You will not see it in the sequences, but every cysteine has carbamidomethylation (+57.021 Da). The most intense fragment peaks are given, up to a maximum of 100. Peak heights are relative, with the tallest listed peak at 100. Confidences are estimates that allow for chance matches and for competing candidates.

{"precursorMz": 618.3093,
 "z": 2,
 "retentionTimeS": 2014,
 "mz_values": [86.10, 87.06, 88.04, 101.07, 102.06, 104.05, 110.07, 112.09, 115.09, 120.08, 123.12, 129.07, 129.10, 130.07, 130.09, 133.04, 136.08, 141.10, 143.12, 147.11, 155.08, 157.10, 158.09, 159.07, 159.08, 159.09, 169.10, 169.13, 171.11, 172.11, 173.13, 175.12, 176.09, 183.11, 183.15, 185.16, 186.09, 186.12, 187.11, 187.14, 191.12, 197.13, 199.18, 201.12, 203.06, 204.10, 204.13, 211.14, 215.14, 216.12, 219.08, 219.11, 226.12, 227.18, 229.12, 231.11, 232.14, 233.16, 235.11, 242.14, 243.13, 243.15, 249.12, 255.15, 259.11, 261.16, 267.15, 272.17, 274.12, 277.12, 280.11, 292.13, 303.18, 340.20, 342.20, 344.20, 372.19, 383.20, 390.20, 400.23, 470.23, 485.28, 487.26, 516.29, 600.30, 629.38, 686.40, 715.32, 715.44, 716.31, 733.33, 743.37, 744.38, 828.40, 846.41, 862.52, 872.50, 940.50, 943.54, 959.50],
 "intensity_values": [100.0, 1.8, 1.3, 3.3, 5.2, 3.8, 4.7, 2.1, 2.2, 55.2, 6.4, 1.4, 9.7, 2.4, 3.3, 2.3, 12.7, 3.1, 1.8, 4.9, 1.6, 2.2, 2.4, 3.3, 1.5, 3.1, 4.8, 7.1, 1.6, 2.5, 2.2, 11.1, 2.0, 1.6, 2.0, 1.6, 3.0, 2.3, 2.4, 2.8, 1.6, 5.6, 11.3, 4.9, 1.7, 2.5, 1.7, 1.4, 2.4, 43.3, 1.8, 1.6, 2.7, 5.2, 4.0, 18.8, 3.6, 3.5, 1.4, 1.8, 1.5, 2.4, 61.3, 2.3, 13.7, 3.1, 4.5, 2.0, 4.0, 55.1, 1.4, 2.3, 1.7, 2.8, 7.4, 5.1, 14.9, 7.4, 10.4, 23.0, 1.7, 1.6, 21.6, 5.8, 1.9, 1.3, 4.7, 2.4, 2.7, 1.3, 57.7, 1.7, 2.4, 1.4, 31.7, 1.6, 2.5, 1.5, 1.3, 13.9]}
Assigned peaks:
immonium L/I 86.10
immonium D 88.04
AG-CO internal 101.07
a1 102.06
immonium M 104.05
immonium R-NH3 112.09
immonium F 120.08
AG internal 129.07
PA-CO internal 141.10
y1-NH3 158.09
PA internal 169.10
y1 175.12
LL-CO internal 199.18
LD-CO internal 201.12
MS internal 219.08
PAG internal 226.12
LL internal 227.18
LD internal 229.12
y2 232.14
FL-CO internal 233.16
a2 249.12
b2-H2O 259.11
FL internal 261.16
b2 277.12
y3 303.18
LLD internal 342.20
b3-H2O 372.19
y4-NH3 383.20
b3 390.20
y4 400.23
y5-NH3 470.23
b4-H2O 485.28
y5 487.26
b5-H2O 600.30
y7-H2O 715.32
y7-NH3 716.31
y7 733.33
y8-H2O 828.40
y8 846.41
y9 959.50
Best hit: EFLLDMSPAGR (prob. 0.99)
PTMs: none
Theoretical neutral mass: 1234.6016 Da
Precursor mass error: +2.0 ppm
Explained intensity: 71%

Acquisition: Protein cleavage by trypsin. The instrument was Q Exactive, and the fragmentation method was HCD.